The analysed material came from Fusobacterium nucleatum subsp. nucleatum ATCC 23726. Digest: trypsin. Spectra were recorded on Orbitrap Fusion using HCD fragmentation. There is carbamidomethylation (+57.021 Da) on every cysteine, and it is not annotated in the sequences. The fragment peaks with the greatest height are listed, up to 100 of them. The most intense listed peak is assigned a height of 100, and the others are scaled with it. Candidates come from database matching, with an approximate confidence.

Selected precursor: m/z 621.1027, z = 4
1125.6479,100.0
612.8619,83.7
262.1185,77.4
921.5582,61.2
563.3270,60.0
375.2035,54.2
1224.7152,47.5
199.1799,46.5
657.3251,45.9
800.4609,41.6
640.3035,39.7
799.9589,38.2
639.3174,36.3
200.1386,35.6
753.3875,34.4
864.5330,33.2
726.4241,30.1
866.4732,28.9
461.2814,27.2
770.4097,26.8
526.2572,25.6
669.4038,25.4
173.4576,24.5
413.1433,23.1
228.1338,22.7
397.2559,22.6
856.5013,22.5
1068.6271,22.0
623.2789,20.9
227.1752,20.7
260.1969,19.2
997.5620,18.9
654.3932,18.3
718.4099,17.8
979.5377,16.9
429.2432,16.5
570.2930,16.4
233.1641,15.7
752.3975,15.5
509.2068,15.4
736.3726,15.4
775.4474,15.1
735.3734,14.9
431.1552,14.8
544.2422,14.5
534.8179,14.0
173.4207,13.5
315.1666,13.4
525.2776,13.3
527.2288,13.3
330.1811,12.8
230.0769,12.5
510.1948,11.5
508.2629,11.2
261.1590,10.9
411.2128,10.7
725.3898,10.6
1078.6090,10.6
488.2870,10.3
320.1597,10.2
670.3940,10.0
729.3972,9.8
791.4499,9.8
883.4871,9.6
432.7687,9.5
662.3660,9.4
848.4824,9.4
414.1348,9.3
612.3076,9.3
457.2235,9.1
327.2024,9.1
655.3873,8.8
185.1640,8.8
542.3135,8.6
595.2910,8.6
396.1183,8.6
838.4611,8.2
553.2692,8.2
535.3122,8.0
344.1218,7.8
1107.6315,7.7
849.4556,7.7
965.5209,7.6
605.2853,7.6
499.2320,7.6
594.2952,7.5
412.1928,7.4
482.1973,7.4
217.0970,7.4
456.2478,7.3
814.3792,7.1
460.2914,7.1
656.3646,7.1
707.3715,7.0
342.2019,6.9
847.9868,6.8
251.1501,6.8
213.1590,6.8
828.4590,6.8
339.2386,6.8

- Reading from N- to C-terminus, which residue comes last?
  Lysine, symbol K.

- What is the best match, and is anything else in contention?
  LIDNNSIIFNIVGFGPLKEHLK
Match confidence: 0.99

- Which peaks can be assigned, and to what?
  185.16 -> int. IV-CO | 199.18 -> a2 | 200.14 -> int. NI-CO | 213.16 -> int. IV | 227.18 -> b2 | 228.13 -> int. NI | 230.08 -> int. DN | 233.16 -> int. IF-CO | 251.15 -> int. HL | 260.20 -> y2 | 261.16 -> int. IF | 262.12 -> int. FN | 315.17 -> int. NSI | 327.20 -> int. NIV | 339.24 -> int. PLK | 342.20 -> b3 | 344.12 -> int. DNN | 375.20 -> int. IFN | 397.26 -> y3 | 431.16 -> int. DNNS | 432.77 -> y7++ | 456.25 -> b4 | 461.28 -> y8++ | 488.29 -> int. IIFN | 534.82 -> y9++ | 553.27 -> b5-NH3 | 563.33 -> y10++ | 570.29 -> b5 | 612.86 -> y11++ | 639.32 -> b6-H2O | 640.30 -> b6-NH3 | 654.39 -> y5 | 657.33 -> b6 | 669.40 -> y12++ | 726.42 -> y13++ | 753.39 -> b7-NH3 | 770.41 -> b7 | 791.45 -> y14-NH3++ | 799.96 -> y14++ | 800.46 -> y14++ 13C | 847.99 -> y15-NH3++ | 848.48 -> y15-NH3++ 13C | 856.50 -> y15++ | 864.53 -> y7 | 866.47 -> b8-NH3 | 883.49 -> b8 | 921.56 -> y8 | 1068.63 -> y9 | 1107.63 -> y10-H2O | 1125.65 -> y10 | 1224.72 -> y11

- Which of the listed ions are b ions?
  b2, b3, b4, b5, b6, b7 and b8.